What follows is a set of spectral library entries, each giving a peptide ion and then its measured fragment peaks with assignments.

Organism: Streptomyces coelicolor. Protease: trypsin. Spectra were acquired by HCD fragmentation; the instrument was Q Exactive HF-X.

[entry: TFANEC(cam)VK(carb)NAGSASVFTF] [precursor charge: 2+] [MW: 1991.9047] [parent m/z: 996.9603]
101.071 (7),
110.071 (11),
120.081 (57) = F immonium,
126.091 (11),
127.086 (12),
129.102 (8),
136.076 (12),
159.092 (11),
166.086 (24) = y1,
175.119 (11),
176.107 (12),
186.087 (11) = int AN,
187.108 (8) = int SV,
187.144 (10),
221.128 (69) = a2,
228.097 (10),
231.113 (7) = b2-H2O,
249.123 (100) = b2,
267.134 (59) = y2,
285.119 (13),
320.160 (11) = b3,
389.183 (10),
396.190 (22) = y3-H2O,
414.203 (16) = y3,
434.204 (8) = b4,
554.249 (7) = b9^2,
563.245 (13) = b5,
581.250 (7) = b10-NH3^2,
589.767 (11) = b10^2,
653.284 (8) = b12-NH3^2,
712.311 (9),
714.310 (7),
723.299 (11),
805.318 (9) = b7-NH3,
822.344 (14) = b7,
976.421 (7) = b8-NH3,
993.439 (9) = b8,
1107.507 (7),
1161.498 (8) = b10-NH3,
1178.525 (8) = b10
$$$$
Reliability: 0.90

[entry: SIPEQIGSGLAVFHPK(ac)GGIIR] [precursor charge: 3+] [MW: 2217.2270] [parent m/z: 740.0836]
101.071 (20) = Q immonium,
104.053 (20),
110.072 (60) = H immonium,
120.081 (39) = F immonium,
126.091 (47) = K(ac)-NH3 immonium,
127.086 (19),
129.102 (20),
136.076 (44),
145.097 (16),
147.112 (16),
152.107 (40),
173.092 (43),
173.128 (64) = a2,
175.119 (33) = y1,
185.164 (22),
199.107 (38) = int PE-CO,
201.123 (17) = b2,
227.102 (60) = int PE,
242.150 (14) = int QI,
244.128 (14),
286.177 (19),
299.061 (16),
355.161 (100) = int PEQ,
442.211 (22),
468.245 (17) = int IPEQ,
673.375 (19) = y19^3,
675.402 (14) = y12^2,
703.917 (20) = y13^2,
746.433 (17),
747.430 (21) = y14^2,
775.943 (89) = y15^2,
782.489 (79) = y7,
832.488 (33) = y16^2,
888.001 (20) = y17-NH3^2,
896.520 (15) = y17^2,
919.551 (31) = y8,
1030.572 (29),
1039.552 (15),
1066.616 (27) = y9,
1193.639 (24)
$$$$
Reliability: 0.99

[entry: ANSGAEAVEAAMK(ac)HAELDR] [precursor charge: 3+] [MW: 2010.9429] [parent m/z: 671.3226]
110.071 (49) = H immonium,
120.081 (20),
126.091 (81) = K(ac)-NH3 immonium,
127.087 (20),
129.102 (38),
136.075 (65),
141.066 (54),
143.118 (24) = K(ac) immonium,
147.113 (22),
158.092 (21) = a2,
169.060 (59) = b2-NH3,
171.112 (21) = int AV,
175.119 (72) = y1,
186.087 (100) = b2,
201.087 (47) = int AE,
216.097 (29) = int SGA,
272.124 (27) = int AEA,
272.171 (65),
273.118 (20) = b3,
300.155 (30) = int EAV,
313.113 (47) = b4-NH3,
403.229 (24) = y3,
416.176 (21),
532.272 (24) = y4,
556.779 (25) = y9^2,
592.298 (46) = y10^2,
603.309 (57) = y5,
647.813 (24) = y11-H2O^2,
656.818 (50) = y11^2,
706.353 (47) = y12^2,
740.367 (95) = y6,
741.872 (50) = y13^2,
806.391 (31) = y14^2,
910.472 (55) = y7,
914.436 (21),
1007.544 (22),
1041.515 (49) = y8,
1112.549 (47) = y9,
1183.587 (42) = y10,
1312.633 (42) = y11
$$$$
Reliability: 0.99